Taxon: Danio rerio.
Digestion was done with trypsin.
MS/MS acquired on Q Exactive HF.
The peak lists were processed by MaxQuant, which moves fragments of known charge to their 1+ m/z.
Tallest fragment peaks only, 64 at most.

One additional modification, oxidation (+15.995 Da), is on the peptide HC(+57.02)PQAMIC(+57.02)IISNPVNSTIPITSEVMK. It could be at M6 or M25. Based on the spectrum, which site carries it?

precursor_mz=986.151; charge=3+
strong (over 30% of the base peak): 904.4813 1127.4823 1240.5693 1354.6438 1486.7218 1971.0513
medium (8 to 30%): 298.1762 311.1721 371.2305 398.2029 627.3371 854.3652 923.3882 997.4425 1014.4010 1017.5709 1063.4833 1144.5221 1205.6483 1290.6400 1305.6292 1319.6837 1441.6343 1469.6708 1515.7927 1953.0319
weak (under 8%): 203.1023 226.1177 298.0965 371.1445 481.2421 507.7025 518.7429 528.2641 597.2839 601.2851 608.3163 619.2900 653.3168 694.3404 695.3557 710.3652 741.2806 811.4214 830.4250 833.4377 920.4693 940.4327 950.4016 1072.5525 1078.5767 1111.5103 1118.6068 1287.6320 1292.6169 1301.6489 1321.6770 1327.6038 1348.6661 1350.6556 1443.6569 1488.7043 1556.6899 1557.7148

Result: site M6, HC(+57.02)PQAM(+15.99)IC(+57.02)IISNPVNSTIPITSEVMK. There is a fit between y8 at 904.4813, b9 at 1127.4823 and b10 at 1240.5693 and M6, and none between y8 at 904.4813, b9 at 1127.4823 and b10 at 1240.5693 and M25.

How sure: near certain
Identified fragments:
226.1177 → int PQ
298.0965 → b2
311.1721 → int NPV
371.1445 → b6^2+
398.2029 → int SNPV
507.7025 → b8^2+
528.2641 → int PITSE
627.3371 → int PITSEV
694.3404 → y6
741.2806 → b6
854.3652 → b7
904.4813 → y8
950.4016 → b8-CH4SO
1014.4010 → b8
1017.5709 → y9
1063.4833 → b9-CH4SO
1118.6068 → y10
1127.4823 → b9
1205.6483 → y11
1240.5693 → b10
1290.6400 → b23^2+
1319.6837 → y12
1321.6770 → y24-NH3^2+
1327.6038 → b11
1441.6343 → b12
1515.7927 → y14